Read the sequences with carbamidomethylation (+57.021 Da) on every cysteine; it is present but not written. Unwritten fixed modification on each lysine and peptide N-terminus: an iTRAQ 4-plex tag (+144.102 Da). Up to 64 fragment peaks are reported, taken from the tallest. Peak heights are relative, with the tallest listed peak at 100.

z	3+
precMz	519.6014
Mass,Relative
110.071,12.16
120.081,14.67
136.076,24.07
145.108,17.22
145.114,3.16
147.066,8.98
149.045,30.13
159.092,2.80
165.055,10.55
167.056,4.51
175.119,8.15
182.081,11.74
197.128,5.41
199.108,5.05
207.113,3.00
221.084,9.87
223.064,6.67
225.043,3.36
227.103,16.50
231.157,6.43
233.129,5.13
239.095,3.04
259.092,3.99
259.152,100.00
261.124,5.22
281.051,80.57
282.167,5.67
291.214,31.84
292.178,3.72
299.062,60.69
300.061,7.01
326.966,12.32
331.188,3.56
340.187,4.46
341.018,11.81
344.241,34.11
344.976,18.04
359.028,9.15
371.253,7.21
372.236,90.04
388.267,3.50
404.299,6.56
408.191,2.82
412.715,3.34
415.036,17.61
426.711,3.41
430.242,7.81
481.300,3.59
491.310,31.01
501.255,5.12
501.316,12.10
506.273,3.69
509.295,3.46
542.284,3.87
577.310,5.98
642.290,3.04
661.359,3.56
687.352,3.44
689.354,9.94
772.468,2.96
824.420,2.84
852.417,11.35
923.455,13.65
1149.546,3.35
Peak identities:
182.081	y1 +Y
282.167	b1 +H
542.284	b3 +PY
689.354	b4 +F
852.417	b5 +Y
426.711	b5++
923.455	b6 +A
1149.546	b8 +PE
661.359	a4
824.420	a5
110.071	Imm-H
120.081	Imm-F
136.076	Imm-Y
145.108	whole tag
Proposed peptides:
1) HPYFYAPELLY (confidence 0.85)
Modifications: only the fixed ones; Chemical formula: C76[13C]3H105N14[15N]O18; Precursor mass error: -0.6 ppm; Explained intensity: 16%; Backbone bonds with an ion: 7 of 10; Observed mass: 1555.782 Da; Termini: one end was not made by the enzyme; Residues whose order the peaks leave open: P2-Y3, P7-E8

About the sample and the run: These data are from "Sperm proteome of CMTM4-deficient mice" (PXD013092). Derived from Mus musculus. Conditions of this sample: material: sperm; itraq mix: Cmtm4 knockout and wild type. Cleavage enzyme: trypsin. Spectra were acquired on Q Exactive.